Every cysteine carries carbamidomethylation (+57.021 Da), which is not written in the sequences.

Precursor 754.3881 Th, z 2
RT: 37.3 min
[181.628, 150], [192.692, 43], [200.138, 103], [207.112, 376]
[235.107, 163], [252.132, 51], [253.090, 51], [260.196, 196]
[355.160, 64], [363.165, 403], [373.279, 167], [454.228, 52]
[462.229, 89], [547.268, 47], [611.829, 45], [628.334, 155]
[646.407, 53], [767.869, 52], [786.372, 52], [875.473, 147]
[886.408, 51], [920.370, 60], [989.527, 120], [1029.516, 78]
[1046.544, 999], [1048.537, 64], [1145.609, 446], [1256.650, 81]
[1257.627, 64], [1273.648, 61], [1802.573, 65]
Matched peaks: y10 = 1046.54; y11 = 1145.61; b3 = 363.17; a2 = 207.11; y2 = 260.20; y3 = 373.28; b2 = 235.11; y12-H2O²⁺ = 628.33; y8 = 875.47; y9 = 989.53; b4 = 462.23; y12-NH3 = 1256.65; y10-NH3 = 1029.52; y6 = 646.41
Rank 1: SFQVGNNDSSVILK
How sure: 99%
Lower-ranked matches: n/a
Elemental formula: C65H106N18O23
Mass error: -4.1 ppm
Explained intensity: 76%
Source protein: U3 small nucleolar RNA-associated protein 8 (UTP8, P53276)
Protein positions: 415-428
Taxon: Saccharomyces cerevisiae
Order taken from the database: S1-F2, N7-D8, S9-V11, L13-K14

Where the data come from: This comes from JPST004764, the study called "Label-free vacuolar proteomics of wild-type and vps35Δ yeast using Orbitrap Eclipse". The analysed material came from Saccharomyces cerevisiae. Conditions of this sample: strain: BY4741; material: isolated vacuoles; genotype: vps35 deletion; time: stationary phase. Protease used: trypsin. MS instrument: Orbitrap Eclipse | fragmentation: HCD.